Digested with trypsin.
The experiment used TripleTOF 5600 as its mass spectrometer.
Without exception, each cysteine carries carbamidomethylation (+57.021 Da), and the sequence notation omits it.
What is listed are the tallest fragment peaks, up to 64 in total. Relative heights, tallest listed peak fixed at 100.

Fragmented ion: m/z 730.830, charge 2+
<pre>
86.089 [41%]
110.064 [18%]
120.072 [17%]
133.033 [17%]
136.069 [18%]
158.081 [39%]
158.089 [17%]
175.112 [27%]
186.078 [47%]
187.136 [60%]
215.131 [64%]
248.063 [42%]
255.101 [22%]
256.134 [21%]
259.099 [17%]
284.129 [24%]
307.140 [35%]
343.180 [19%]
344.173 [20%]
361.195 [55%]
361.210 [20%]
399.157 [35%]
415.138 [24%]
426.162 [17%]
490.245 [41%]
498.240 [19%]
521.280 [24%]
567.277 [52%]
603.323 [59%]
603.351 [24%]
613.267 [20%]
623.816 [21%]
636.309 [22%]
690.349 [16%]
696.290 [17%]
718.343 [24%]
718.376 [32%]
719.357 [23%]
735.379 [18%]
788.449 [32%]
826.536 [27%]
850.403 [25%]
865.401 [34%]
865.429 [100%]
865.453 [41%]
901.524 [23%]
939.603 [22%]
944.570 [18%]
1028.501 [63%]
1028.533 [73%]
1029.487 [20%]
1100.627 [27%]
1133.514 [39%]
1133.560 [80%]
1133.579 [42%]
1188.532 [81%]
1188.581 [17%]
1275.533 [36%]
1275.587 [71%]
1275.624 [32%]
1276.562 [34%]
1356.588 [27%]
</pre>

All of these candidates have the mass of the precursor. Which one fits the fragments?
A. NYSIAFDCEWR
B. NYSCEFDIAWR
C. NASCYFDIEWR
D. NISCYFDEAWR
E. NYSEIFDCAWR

Choose C, NASCYFDIEWR. The b and y ions that match come to 2 for A, 1 for B, 8 for C, 1 for D and 1 for E.

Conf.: 0.99
Ions assigned: 361.195 y2, 490.245 y3, 603.323 y4, 718.343 y5, 865.429 y6, 1028.501 y7, 1188.532 y8, 1275.533 y9, 344.173 y2-NH3, 415.138 b4-H2O